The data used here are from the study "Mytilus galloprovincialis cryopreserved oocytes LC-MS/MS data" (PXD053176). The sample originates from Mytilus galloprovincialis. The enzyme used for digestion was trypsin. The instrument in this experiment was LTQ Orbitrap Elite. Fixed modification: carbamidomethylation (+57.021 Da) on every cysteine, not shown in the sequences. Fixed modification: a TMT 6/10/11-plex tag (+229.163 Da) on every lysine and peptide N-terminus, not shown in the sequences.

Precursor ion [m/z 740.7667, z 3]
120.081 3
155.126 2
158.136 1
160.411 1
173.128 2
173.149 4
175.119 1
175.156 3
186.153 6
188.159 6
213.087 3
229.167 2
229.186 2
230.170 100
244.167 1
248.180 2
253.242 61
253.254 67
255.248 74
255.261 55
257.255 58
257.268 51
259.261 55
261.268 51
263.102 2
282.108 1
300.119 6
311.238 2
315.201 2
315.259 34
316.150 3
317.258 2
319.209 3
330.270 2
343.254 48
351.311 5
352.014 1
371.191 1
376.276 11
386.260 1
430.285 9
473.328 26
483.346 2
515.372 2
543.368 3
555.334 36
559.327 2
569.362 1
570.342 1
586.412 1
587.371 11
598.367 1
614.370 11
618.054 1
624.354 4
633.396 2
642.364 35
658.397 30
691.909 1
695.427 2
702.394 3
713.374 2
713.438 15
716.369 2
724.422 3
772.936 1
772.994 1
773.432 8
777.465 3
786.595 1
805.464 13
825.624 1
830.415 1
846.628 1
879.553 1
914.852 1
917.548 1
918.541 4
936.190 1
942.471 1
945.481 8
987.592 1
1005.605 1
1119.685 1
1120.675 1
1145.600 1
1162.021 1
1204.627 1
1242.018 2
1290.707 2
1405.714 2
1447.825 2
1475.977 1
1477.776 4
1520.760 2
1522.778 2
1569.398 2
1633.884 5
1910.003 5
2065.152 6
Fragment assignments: 230.170 whole tag; 343.254 b1; 315.259 a1; 658.397 b4; 473.328 y2; 805.464 b5; 587.371 y3; 376.276 y1; 430.285 b2; 773.432 y5; 945.481 y7; 918.541 b6; 702.394 y4; 724.422 b9^2; 777.465 a5; 120.081 imm F; 316.150 SLD internal; 543.368 b3; 515.372 a3; 772.936 y10-H2O^2; 570.342 y3-NH3; 569.362 y3-H2O
Proposed peptide: ISLDFIKGDADNPK
Match confidence: 0.99
Other possibilities: none found
Mass error: +0.6 ppm; Explained intensity: 31%; Cleavages seen: 12 of 13; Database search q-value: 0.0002; Protein: DNA endonuclease RBBP8 (MGAL_10B029839, A0A8B6EYW9); Measured neutral mass: 2219.278 Da; Order not fixed by the main ion series: G8-D9